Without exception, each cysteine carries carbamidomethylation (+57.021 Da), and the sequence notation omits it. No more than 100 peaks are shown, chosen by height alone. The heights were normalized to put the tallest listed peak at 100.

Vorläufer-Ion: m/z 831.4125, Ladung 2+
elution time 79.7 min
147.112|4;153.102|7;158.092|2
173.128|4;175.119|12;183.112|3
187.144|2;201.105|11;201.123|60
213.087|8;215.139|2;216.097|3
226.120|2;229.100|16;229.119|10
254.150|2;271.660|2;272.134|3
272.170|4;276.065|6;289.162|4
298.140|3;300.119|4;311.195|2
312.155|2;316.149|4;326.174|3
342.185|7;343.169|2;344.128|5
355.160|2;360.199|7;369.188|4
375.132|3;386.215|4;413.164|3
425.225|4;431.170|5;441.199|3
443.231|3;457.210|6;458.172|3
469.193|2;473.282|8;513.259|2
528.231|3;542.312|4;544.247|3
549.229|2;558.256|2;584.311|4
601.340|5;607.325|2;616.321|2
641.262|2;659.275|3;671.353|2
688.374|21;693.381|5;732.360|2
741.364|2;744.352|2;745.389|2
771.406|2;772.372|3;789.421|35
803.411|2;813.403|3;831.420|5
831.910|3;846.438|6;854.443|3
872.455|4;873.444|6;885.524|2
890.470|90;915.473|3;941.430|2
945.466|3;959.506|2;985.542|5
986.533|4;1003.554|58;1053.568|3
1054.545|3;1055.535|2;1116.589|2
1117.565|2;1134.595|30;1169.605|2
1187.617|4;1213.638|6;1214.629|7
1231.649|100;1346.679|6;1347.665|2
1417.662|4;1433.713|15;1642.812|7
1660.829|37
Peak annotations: y1-NH3 158.092, y1 175.119, internal LT-CO 187.144, internal PM-CO 201.105, a2 201.123, internal DP 213.087, internal LT 215.139, internal SQ 216.097, internal PM 229.100, b2 229.119, y2-NH3 272.134, y2 289.162, b3-H2O 298.140, internal SDP 300.119, b3 316.149, internal PML 342.185, y3-NH3 343.169, internal DPM 344.128, y3 360.199, y7-H2O++ 386.215, b4-H2O 413.164, internal PMLT 443.231, internal DPML 457.210, y4 473.282, b5 528.231, y5-NH3 584.311, y5 601.340, y11-H2O++ 607.325, y11++ 616.321, b6-H2O 641.262, b6 659.275, y6-NH3 671.353, y6 688.374, y7-H2O 771.406, y7 789.421, y8-H2O 872.455, y8-NH3 873.444, y8 890.470, y9-H2O 985.542, y9-NH3 986.533, y9 1003.554, y10-H2O 1116.589, y10-NH3 1117.565, y10 1134.595, y11-H2O 1213.638, y11-NH3 1214.629, y11 1231.649, y12 1346.679, y13 1433.713
Putative peptide: DISDPMLTTSQLANR
Match confidence: secure
Modified residues: none
Chemical formula: C68H116N20O26S
Calculated mass: 1660.8090 Da
Share of listed intensity explained: 76%
Bond coverage: 13 of 14
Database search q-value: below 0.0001
Neutral mass: 1660.810 Da

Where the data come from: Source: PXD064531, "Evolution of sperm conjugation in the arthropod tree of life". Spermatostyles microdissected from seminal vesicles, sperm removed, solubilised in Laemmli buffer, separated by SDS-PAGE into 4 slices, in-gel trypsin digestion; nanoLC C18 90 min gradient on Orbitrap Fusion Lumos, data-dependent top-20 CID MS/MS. Recorded for this sample: organism: Cuerna striata; material: spermatostyles (pooled from several males); extract: SDS-PAGE gel slice, in-gel tryptic digest; fraction: gel slice 3. Protease used: trypsin. Acquisition was done on Orbitrap Fusion Lumos.